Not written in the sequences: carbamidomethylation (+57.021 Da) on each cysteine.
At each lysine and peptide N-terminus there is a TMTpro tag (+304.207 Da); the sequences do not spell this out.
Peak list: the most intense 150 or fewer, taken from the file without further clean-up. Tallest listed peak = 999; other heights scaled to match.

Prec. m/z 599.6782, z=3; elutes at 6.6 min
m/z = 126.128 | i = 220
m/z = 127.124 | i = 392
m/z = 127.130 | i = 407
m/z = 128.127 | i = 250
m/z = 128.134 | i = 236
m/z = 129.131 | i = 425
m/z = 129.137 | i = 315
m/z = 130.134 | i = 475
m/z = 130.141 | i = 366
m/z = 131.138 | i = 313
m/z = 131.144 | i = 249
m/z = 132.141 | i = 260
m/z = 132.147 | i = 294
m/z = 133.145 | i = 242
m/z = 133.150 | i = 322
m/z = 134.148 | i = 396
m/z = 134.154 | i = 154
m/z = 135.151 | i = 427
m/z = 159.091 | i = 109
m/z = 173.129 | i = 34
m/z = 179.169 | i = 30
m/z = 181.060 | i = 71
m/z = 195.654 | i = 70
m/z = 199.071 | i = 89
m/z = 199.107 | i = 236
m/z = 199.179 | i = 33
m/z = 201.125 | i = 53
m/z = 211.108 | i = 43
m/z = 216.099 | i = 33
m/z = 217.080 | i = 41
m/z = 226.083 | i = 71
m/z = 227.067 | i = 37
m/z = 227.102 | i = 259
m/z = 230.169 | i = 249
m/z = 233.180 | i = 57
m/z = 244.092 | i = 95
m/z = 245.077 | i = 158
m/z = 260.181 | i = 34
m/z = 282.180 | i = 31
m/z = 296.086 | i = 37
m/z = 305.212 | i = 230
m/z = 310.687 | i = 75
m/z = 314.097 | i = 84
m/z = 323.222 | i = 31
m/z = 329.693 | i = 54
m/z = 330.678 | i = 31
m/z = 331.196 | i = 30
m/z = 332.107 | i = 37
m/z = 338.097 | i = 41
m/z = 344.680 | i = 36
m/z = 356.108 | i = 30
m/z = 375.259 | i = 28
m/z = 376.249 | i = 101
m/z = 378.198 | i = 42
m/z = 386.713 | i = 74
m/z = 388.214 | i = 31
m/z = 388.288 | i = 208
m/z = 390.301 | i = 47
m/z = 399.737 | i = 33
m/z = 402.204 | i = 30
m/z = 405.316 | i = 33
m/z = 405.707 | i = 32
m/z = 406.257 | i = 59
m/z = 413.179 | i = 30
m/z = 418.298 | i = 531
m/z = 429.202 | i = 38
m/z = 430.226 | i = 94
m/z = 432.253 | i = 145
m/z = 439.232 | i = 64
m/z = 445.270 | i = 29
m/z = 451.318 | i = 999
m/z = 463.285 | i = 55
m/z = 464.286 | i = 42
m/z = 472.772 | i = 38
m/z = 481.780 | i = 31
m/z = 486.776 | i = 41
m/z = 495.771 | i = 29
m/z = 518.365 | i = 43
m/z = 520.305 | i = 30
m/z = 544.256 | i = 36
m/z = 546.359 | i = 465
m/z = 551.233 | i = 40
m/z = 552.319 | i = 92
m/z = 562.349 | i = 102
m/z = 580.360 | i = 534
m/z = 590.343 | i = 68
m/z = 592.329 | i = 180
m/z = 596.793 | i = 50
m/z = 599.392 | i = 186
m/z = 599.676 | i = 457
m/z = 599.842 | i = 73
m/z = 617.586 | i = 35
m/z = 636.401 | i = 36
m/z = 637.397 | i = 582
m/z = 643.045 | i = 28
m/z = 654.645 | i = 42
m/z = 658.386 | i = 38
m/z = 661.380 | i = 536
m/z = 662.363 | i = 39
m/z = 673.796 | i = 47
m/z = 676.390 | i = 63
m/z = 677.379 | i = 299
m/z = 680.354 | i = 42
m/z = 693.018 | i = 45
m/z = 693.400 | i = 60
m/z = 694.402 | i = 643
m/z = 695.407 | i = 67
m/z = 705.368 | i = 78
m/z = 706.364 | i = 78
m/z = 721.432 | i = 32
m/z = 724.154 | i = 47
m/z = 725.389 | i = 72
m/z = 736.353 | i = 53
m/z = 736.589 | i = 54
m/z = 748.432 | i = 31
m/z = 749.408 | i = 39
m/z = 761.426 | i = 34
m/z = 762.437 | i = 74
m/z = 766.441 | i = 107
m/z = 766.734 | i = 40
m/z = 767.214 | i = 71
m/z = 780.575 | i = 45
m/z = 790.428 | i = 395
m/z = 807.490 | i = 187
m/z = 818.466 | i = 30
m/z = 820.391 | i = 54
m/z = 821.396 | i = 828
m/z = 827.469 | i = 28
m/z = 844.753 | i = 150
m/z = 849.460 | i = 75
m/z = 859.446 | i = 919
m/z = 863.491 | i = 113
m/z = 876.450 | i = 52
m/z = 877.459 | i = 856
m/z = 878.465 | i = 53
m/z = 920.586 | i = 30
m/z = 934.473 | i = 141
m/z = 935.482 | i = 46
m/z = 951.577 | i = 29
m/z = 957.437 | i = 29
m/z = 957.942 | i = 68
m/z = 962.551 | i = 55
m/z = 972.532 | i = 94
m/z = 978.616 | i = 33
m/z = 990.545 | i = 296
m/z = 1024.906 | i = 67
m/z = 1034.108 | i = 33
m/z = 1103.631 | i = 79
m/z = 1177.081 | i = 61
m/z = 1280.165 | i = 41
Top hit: IQDESLINEK (99%)
Molecular formula: C66[13C]14H135N15[15N]4O26
Calculated monoisotopic mass: 1796.0177 Da
Precursor error: -2.7 ppm
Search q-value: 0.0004
Species: Homo sapiens
Neutral mass: 1796.013 Da
Stretches of unproven order: none
Peak labels:
m/z 451.318: y1
m/z 859.446: b5-H2O
m/z 877.459: b5
m/z 694.402: y3
m/z 661.380: b3
m/z 580.360: y2
m/z 418.298: b1
m/z 130.134: tag reporter
m/z 546.359: b2
m/z 599.676: prec³⁺
m/z 135.151: tag reporter
m/z 129.131: tag reporter
m/z 127.130: tag reporter
m/z 134.148: tag reporter
m/z 790.428: b4
m/z 127.124: tag reporter
m/z 130.141: tag reporter
m/z 133.150: tag reporter
m/z 129.137: tag reporter
m/z 131.138: tag reporter
m/z 677.379: y3-NH3
m/z 990.545: b6
m/z 132.147: tag reporter
m/z 132.141: tag reporter
m/z 128.127: tag reporter
m/z 131.144: tag reporter
m/z 133.145: tag reporter
m/z 128.134: tag reporter
m/z 305.212: cleaved tag
m/z 126.128: tag reporter
m/z 807.490: y4
m/z 245.077: int. DE
m/z 134.154: tag reporter
m/z 562.349: y2-H2O
m/z 244.092: int. QD
m/z 972.532: b6-H2O
m/z 199.071: int. ES-H2O
m/z 314.097: int. DES-H2O
m/z 1103.631: b7
m/z 849.460: a5
m/z 762.437: a4
m/z 695.407: y3+i
m/z 676.390: y3-H2O
m/z 962.551: a6
m/z 201.125: int. SL
m/z 878.465: b5+i
m/z 390.301: a1
m/z 518.365: a2
m/z 217.080: int. ES
m/z 227.067: int. DE-H2O
m/z 332.107: int. DES
m/z 173.129: int. SL-CO
m/z 216.099: int. QD-CO
m/z 920.586: y5

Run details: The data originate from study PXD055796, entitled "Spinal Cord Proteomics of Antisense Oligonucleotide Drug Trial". The origin of the sample is Homo sapiens. Sample details: run type: fraction series; material: spinal cord tissue; extract: high-pH reversed-phase peptide fraction; fraction: 62. Proteins were subjected to digestion with trypsin. The peptide ions were fragmented by HCD; the mass spectrometer was Orbitrap Astral.